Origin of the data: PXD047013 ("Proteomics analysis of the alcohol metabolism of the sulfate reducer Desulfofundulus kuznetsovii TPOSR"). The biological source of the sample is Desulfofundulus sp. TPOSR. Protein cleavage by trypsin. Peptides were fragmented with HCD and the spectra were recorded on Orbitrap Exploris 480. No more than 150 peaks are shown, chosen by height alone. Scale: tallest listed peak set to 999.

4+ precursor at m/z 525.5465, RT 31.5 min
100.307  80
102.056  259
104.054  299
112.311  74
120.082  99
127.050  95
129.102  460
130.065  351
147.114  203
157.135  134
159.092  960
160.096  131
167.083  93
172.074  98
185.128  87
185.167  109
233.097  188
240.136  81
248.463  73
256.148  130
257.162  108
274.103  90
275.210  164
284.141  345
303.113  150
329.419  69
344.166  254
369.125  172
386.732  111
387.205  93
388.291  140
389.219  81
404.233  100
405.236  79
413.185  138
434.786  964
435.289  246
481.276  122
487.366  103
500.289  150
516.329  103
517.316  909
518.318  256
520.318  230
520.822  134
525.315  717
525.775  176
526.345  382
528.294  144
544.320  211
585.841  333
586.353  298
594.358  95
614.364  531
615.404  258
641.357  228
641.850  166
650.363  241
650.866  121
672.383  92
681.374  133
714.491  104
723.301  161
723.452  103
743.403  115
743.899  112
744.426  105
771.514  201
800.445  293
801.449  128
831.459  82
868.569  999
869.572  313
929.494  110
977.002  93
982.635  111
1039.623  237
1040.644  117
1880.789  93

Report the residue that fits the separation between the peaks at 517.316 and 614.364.
They sit 97.048 apart, and that matches proline (P) (residue mass 97.053).

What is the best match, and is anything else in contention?
KQFLPWEMGNPGVQVLKK
Assignment confidence: very high, 99%

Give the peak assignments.
| m/z | ion |
|---|---|
| 147.11 | y1 |
| 275.21 | y2 |
| 388.29 | y3 |
| 487.37 | y4 |
| 714.49 | y6 |
| 771.51 | y7 |
| 868.57 | y8 |
| 434.79 | y8++ |
| 1039.62 | y10 |
| 520.32 | y10++ |
| 585.84 | y11++ |
| 650.36 | y12++ |
| 743.40 | y13++ |
| 528.29 | y14+++ |
| 257.16 | b2 |
| 404.23 | b3 |
| 517.32 | b4 |
| 614.36 | b5 |
| 800.45 | b6 |
| 929.49 | b7 |
| 129.10 | y1-H2O |
| 641.36 | y12-H2O++ |
| 641.85 | y12-NH3++ |
| 240.14 | b2-NH3 |
| 387.21 | b3-NH3 |
| 500.29 | b4-NH3 |
| 172.07 | internal GN |
| 256.15 | internal PW-CO |
| 284.14 | internal PW |
| 303.11 | internal MGN |
| 389.22 | internal QFL |
| 413.19 | internal PWE |
| 102.06 | imm E |
| 104.05 | imm M |
| 120.08 | imm F |
| 159.09 | imm W |
| 160.10 | imm W isotope |
| 435.29 | y8++ isotope |
| 518.32 | b4 isotope |
| 520.82 | y10++ isotope |
| 650.87 | y12++ isotope |
| 743.90 | y13++ isotope |
| 801.45 | b6 isotope |
| 869.57 | y8 isotope |

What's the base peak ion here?
The m/z 868.569 peak is y8, meaning the last 8 residues (PGVQVLKK), charge 1+.

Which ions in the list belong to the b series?
b2, b3, b4, b5, b6 and b7.

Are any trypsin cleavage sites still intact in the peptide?
2 missed, following K1 and K17.

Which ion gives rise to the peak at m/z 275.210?
The peak at m/z 275.210 belongs to y2, i.e. the last 2 residues (KK), charge 1+.